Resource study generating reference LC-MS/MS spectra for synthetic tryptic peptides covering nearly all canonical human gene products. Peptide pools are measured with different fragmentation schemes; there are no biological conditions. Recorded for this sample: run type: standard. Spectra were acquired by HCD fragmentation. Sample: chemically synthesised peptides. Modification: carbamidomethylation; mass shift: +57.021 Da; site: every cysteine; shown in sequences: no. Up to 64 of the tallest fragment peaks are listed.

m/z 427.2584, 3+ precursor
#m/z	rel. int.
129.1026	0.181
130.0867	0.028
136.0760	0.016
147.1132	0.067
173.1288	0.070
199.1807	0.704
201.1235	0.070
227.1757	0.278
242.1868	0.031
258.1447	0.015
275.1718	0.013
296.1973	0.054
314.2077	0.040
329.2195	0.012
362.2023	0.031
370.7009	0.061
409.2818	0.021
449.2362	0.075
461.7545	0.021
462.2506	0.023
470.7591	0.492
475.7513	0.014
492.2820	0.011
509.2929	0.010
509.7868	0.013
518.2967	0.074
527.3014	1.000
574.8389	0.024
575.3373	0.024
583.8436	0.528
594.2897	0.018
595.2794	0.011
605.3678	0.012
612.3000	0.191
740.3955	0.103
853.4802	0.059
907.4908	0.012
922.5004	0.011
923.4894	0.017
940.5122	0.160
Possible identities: {"ILISLKYSSQK": "99%"}
PTMs: none | Elemental formula: C59H102N14O17 | Monoisotopic mass: 1278.7547 Da | Mass error: -1.1 ppm | Explained intensity: 99% | Neutral mass: 1278.753 Da | Order not fixed by the main ion series: none
Peak labels:
y1-H2O: 129.1026
y1-NH3: 130.0867
imm(Y): 136.0760
y1: 147.1132
int IS-CO: 173.1288
a2: 199.1807
int IS: 201.1235
b2: 227.1757
int LK: 242.1868
y2-NH3: 258.1447
y2: 275.1718
int LIS-H2O: 296.1973
int LIS: 314.2077
int SLK: 329.2195
y3: 362.2023
y6^2: 370.7009
b4-H2O: 409.2818
y4: 449.2362
y8-H2O^2: 461.7545
y8-NH3^2: 462.2506
y8^2: 470.7591
int SLKY: 492.2820
y9-H2O^2: 518.2967
y9^2: 527.3014
y10-H2O^2: 574.8389
y10-H2O^2 isotope: 575.3373
y10^2: 583.8436
y5-H2O: 594.2897
y5-NH3: 595.2794
y5: 612.3000
y6: 740.3955
y7: 853.4802
y8-H2O: 922.5004
y8-NH3: 923.4894
y8: 940.5122